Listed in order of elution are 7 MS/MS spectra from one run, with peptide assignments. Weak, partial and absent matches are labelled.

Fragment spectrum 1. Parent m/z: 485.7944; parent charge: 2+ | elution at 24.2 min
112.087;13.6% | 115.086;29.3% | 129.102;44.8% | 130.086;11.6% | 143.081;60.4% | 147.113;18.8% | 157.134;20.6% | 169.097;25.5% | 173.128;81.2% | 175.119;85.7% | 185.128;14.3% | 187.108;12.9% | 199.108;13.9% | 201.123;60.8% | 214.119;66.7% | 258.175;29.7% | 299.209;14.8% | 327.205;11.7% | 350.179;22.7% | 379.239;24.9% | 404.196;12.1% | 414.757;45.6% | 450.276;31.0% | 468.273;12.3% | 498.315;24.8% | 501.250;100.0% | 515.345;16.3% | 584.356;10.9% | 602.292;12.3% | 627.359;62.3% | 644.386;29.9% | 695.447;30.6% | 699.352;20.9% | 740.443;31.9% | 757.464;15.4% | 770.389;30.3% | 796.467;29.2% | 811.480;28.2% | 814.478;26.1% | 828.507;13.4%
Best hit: AAAIEALRR [95%]
Fragment annotation: 175.119 y1 | 214.119 b3 | 627.359 y5-NH3 | 143.081 b2 | 414.757 y7(2+) | 740.443 y6-NH3 | 450.276 y8(2+) | 644.386 y5 | 258.175 y4(2+) | 115.086 a2 | 796.467 b8 | 811.480 y7-NH3 | 379.239 y6(2+) | 498.315 y4-NH3 | 157.134 AI-CO internal | 515.345 y4 | 757.464 y6 | 299.209 a4 | 185.128 AI internal | 112.087 R-NH3 immonium | 828.507 y7 | 327.205 b4

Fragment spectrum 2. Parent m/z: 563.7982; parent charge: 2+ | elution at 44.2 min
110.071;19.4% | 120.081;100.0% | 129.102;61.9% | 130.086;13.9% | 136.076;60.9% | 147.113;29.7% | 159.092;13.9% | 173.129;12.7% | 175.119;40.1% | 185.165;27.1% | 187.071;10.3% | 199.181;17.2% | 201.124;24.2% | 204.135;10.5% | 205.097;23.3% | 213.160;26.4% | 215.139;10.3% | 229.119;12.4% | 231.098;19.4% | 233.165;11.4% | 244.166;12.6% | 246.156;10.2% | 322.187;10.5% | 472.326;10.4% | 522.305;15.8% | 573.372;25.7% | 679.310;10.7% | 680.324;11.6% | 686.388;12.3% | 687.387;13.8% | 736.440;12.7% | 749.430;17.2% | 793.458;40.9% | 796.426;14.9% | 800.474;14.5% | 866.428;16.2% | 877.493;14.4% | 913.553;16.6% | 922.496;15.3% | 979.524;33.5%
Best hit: FGEGYTLLAR [99%]
Fragment annotation: 120.081 F immonium | 136.076 Y immonium | 793.458 y7 | 175.119 y1 | 979.524 y9 | 573.372 y5 | 205.097 b2 | 922.496 y8 | 736.440 y6 | 472.326 y4 | 215.139 TL internal | 187.071 GE internal | 246.156 y2

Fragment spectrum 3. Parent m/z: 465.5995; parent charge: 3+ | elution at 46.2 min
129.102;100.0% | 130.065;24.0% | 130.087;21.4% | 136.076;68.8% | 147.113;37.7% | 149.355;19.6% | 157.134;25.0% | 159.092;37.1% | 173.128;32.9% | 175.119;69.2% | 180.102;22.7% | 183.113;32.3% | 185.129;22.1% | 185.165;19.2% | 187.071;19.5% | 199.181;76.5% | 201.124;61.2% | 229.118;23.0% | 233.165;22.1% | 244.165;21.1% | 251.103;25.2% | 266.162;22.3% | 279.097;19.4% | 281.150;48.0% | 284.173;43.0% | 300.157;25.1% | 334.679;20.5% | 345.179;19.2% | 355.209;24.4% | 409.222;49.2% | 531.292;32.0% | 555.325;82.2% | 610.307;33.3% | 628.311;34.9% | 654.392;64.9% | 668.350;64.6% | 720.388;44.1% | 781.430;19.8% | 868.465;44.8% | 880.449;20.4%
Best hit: no confident match

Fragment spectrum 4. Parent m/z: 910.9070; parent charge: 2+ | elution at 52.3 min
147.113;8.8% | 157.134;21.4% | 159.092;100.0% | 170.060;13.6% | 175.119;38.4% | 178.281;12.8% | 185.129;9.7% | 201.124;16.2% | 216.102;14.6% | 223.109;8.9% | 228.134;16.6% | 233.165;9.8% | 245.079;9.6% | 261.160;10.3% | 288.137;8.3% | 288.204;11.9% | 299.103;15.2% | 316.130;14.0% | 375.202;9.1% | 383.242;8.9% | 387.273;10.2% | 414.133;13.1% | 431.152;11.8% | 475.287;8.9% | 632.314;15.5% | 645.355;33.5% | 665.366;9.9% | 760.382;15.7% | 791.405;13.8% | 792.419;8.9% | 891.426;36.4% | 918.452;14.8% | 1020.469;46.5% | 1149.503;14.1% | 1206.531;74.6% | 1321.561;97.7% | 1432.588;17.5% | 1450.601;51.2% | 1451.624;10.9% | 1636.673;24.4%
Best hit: AIWEDGEEMDEEVLR [99%]
Fragment annotation: 159.092 W immonium | 1321.561 y11 | 1206.531 y10 | 1450.601 y12 | 1020.469 y8 | 175.119 y1 | 891.426 y7 | 645.355 y5 | 1636.673 y13 | 157.134 a2 | 1432.588 y12-H2O | 760.382 y6 | 1149.503 y9 | 316.130 WE internal | 288.204 y2 | 387.273 y3 | 185.129 b2 | 245.079 ED internal

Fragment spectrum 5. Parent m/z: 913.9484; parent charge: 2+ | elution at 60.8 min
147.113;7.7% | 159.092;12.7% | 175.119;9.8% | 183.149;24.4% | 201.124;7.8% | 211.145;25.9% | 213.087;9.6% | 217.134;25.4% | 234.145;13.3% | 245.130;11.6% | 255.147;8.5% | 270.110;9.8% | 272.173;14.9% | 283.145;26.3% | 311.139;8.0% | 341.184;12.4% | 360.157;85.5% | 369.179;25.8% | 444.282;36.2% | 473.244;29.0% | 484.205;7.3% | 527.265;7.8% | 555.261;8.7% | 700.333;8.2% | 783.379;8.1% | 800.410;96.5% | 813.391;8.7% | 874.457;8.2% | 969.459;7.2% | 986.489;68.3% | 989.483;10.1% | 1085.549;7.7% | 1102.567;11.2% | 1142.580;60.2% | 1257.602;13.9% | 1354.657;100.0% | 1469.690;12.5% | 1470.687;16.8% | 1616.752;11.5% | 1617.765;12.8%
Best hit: IPFDPDGVWPMVSNPR [99%]
Fragment annotation: 1354.657 b12 | 800.410 y7 | 360.157 PFD internal | 986.489 y8 | 1142.580 y10 | 473.244 b4 | 211.145 b2 | 369.179 PDGV internal | 217.134 PF-CO internal | 183.149 a2 | 1470.687 y13+i | 272.173 y2 | 1257.602 y11 | 1617.765 y14+i | 159.092 W immonium | 1469.690 y13 | 245.130 PF internal | 1616.752 y14 | 270.110 PDG internal | 175.119 y1 | 213.087 DP internal | 555.261 PDGVW internal | 255.147 y2-NH3 | 783.379 y7-NH3 | 1085.549 y9 | 969.459 y8-NH3

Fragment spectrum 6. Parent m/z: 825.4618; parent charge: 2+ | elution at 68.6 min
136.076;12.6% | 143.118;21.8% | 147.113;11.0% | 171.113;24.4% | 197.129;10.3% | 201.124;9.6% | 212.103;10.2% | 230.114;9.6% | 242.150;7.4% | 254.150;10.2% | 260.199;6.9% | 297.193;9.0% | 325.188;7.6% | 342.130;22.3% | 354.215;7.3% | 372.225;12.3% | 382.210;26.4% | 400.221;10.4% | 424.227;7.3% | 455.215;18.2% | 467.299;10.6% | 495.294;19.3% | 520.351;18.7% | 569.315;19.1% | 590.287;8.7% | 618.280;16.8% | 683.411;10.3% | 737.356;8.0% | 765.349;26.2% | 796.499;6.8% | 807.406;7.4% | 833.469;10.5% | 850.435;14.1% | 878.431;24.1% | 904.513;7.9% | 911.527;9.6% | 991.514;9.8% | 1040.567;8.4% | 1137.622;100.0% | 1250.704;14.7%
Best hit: GLAGTLPEDLYFLIK [99%]
Fragment annotation: 1137.622 y9 | 382.210 b5-H2O | 765.349 PEDLYF internal | 171.113 b2 | 342.130 PED internal | 143.118 a2 | 495.294 b6-H2O | 569.315 y9(2+) | 520.351 y4 | 455.215 LPED internal | 618.280 PEDLY internal | 1250.704 y10 | 136.076 Y immonium | 372.225 a5 | 147.113 y1 | 400.221 b5 | 683.411 y5 | 212.103 AGT-H2O internal | 230.114 AGT internal | 911.527 y7 | 1040.567 y8 | 242.150 b3 | 424.227 LYF internal | 260.199 y2 | 796.499 y6

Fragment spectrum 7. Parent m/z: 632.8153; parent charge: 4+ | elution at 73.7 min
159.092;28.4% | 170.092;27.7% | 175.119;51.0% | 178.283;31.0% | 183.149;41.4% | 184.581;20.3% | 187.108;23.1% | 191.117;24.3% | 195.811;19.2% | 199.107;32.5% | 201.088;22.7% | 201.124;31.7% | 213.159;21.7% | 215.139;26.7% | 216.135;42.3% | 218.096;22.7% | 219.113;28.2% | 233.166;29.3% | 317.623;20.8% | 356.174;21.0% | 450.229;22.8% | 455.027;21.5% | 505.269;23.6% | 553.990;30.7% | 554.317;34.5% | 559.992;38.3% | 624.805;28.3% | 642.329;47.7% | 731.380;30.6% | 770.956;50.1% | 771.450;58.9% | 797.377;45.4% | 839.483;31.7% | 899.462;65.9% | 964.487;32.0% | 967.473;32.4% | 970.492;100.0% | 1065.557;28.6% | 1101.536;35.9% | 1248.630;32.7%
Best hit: no confident match

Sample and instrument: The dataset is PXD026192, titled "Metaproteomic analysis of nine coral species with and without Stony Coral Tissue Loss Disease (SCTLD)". Sample details: organism: Pseudodiploria clivosa; material: coral nubbin (tissue with skeleton). Digestion of the proteins employed trypsin. Acquisition instrument: Orbitrap Fusion Lumos.